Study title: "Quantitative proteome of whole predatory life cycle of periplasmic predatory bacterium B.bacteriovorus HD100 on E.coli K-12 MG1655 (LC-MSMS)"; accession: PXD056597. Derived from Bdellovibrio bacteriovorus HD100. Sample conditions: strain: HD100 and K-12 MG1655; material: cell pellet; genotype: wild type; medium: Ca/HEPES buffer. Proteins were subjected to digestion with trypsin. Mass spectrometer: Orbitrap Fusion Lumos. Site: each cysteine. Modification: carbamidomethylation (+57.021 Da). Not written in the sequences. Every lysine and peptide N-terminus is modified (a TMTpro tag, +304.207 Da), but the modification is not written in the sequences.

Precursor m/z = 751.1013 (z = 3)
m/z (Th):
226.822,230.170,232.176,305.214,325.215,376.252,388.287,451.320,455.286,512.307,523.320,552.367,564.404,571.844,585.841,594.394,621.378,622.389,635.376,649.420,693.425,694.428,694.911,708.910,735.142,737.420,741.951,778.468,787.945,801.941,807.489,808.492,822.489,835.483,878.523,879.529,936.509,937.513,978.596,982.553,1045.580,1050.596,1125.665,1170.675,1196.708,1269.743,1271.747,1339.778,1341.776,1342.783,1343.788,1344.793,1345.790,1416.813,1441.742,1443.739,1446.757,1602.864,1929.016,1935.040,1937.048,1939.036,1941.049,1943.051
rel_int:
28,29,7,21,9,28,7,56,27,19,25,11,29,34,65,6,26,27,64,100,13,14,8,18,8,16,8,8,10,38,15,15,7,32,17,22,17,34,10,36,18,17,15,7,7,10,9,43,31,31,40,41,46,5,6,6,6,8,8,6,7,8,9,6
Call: GKDNFVFGEPTK (prob. 0.99)
Share of listed intensity explained: 41% | Bonds covered: 9 of 11 | Source protein: mannose-1-phosphate guanylyltransferase (manC, Q6MJ44) | Protein positions: 293-304 | Organism: Bdellovibrio bacteriovorus | Measured neutral mass: 2250.282 Da
Peak annotations: {"y1": 451.320, "y2": 552.367, "y3": 649.420, "y3^2": 325.215, "y4": 778.468, "y5": 835.483, "y6": 982.553, "b3^2": 455.286, "b4^2": 512.307, "b5": 1170.675, "b5^2": 585.841, "b6": 1269.743, "b6^2": 635.376, "b7": 1416.813, "b7^2": 708.910, "b8^2": 737.420, "b9": 1602.864, "b9^2": 801.941, "tag ion": 305.214}